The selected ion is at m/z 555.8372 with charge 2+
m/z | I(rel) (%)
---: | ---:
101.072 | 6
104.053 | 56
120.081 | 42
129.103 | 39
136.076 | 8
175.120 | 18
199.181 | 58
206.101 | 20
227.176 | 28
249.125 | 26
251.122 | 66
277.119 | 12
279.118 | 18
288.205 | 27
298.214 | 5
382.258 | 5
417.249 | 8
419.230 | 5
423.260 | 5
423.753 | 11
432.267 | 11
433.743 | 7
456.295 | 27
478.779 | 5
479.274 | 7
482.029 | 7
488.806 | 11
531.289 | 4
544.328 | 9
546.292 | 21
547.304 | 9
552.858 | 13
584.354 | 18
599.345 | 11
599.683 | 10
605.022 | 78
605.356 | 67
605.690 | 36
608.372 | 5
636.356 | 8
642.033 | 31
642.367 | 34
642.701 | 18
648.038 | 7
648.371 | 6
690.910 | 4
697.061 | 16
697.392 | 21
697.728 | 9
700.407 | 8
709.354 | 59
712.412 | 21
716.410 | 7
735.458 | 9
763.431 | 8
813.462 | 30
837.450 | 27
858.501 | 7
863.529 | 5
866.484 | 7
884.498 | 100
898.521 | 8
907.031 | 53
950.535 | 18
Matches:
1. LIATQQPIAR	0.99
Explained intensity: 24% | Bonds covered: 6 of 9 | Measured neutral mass: 1109.660 Da
Assignments: y1 at 175.120, y4 at 456.295, y5 at 584.354, y6 at 712.412, y7 at 813.462, y8 at 884.498, b2 at 227.176, b3 at 298.214, y8-H2O at 866.484, y8-H2O++ at 433.743, a2 at 199.181, imm. Q at 101.072

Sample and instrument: In terms of species, the sample is from Desulfofundulus sp. TPOSR. Recorded for this sample: strain: TPOSR (DSM 110707); genome: GCF_011393055.1; material: cells; treatment: lactate (20 mM) as electron donor; time: mid-exponential phase. Enzymatic digestion was performed using trypsin. The instrument was Orbitrap Exploris 480, and the fragmentation method was HCD.